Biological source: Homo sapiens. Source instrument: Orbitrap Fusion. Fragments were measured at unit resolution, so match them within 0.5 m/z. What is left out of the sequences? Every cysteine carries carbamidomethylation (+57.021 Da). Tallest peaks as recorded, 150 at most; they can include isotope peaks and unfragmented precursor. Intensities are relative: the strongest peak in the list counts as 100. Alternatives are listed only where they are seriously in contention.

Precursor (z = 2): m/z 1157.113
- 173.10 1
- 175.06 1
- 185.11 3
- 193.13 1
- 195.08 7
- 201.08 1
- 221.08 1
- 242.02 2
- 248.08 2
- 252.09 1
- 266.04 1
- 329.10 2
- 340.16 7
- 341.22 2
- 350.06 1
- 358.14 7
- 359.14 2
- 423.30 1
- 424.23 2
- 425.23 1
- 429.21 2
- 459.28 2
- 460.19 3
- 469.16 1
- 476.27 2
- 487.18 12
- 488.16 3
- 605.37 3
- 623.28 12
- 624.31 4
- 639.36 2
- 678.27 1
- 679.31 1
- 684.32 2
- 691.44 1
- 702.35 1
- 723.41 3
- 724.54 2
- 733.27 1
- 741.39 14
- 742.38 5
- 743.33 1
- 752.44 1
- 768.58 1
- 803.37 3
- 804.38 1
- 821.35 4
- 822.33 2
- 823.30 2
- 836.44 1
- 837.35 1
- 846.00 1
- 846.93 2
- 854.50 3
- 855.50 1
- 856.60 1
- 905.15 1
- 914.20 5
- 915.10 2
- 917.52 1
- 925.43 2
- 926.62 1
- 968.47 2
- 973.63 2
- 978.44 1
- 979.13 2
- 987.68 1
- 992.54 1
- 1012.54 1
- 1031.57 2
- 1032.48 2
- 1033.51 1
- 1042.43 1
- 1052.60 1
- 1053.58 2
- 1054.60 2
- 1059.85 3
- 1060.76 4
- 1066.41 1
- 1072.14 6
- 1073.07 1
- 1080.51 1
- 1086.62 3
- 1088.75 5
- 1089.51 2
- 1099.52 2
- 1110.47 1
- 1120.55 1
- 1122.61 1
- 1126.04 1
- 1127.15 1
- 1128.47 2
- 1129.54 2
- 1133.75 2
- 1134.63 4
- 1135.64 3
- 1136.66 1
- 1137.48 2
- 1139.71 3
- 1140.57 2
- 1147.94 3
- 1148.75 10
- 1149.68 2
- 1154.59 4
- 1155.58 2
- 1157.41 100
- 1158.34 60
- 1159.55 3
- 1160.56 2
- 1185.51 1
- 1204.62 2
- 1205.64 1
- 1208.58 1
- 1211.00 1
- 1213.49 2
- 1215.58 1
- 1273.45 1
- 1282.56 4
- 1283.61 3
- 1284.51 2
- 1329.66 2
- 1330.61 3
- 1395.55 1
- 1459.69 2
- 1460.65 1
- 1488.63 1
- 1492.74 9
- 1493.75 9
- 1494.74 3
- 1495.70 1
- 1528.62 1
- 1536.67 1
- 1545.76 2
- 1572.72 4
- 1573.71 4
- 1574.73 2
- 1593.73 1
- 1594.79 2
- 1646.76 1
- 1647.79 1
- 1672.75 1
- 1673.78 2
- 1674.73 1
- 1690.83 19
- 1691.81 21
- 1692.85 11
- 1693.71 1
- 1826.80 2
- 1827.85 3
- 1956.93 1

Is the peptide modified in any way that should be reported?
Yes, as follows: a heavy SILAC label on K5 and a heavy SILAC label on R21.

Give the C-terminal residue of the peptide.
Arginine, symbol R.

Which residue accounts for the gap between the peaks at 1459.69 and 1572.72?
The spacing comes out at 113.03. That corresponds to leucine or isoleucine (L/I), residue mass 113.08.

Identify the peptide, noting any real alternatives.
1. HGYEK(+8.01)PTPIQTQAIPAIMSGR(+10.01) (99%)

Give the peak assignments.
1691.81 = y16 iso1, 1690.83 = y16, 741.39 = y7, 623.28 = b5, 487.18 = b4, 1492.74 = y14, 1493.75 = y14 iso1, 358.14 = b3, 340.16 = b3-18, 195.08 = b2, 742.38 = y7 iso1, 914.20 = y17^2, 1088.75 = y20^2, 1573.71 = b14 iso1, 1154.59 = y11, 1572.72 = b14, 821.35 = b7, 624.31 = b5 iso1, 1282.56 = y12, 803.37 = b7-18, 854.50 = y8, 460.19 = y4, 1147.94 = precursor-18^2, 605.37 = b5-18, 723.41 = y7-18, 488.16 = b4 iso1, 1283.61 = y12 iso1, 185.11 = y1, 925.43 = y9, 1137.48 = y11-17, 1031.57 = b9, 822.33 = b7 iso1, 359.14 = b3 iso1, 329.10 = y3, 1155.58 = y11 iso1, 1053.58 = y10, 1459.69 = b13, 1032.48 = b9 iso1, 242.02 = y2, 702.35 = b6-18, 855.50 = y8 iso1, 1460.65 = b13 iso1, 926.62 = y9 iso1, 469.16 = b4-18, 846.00 = y16^2, 836.44 = y8-18